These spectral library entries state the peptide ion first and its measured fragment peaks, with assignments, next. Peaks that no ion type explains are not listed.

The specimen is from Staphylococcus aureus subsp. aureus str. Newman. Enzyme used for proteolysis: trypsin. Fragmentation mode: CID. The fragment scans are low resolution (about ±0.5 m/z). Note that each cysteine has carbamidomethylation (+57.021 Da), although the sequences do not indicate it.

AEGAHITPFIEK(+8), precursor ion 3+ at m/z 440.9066
173.07  4.9 a2, 201.07  6.0 b2
321.20  2.7 y5^2, 340.79  2.5 b7^2
428.61  3.0 y7^2, 496.80  2.2 y8^2
560.85  100.0 y10^2, 579.40  3.8 b6
625.38  13.8 y11^2, 641.47  5.6 y5
680.45  1.2 b7, 742.51  2.6 y6
Certainty: 99%

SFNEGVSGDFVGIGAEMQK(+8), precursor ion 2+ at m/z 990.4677
634.31  10.1 b6, 671.38  68.1 y6
784.53  9.9 y7, 841.48  97.9 y8
873.56  13.0 y17^2, 940.70  23.6 y9
1022.65  11.7 b10-H2O, 1087.66  22.2 y10
1121.52  15.0 b11-H2O, 1139.55  32.4 b11
1202.71  10.6 y11, 1259.85  32.8 y12
1291.65  11.2 b13-H2O, 1292.68  18.6 b13-NH3
1309.79  32.1 b13, 1346.71  100.0 y13
1502.90  15.4 y15, 1566.79  12.0 b16
1697.89  8.5 b17
Certainty: 99%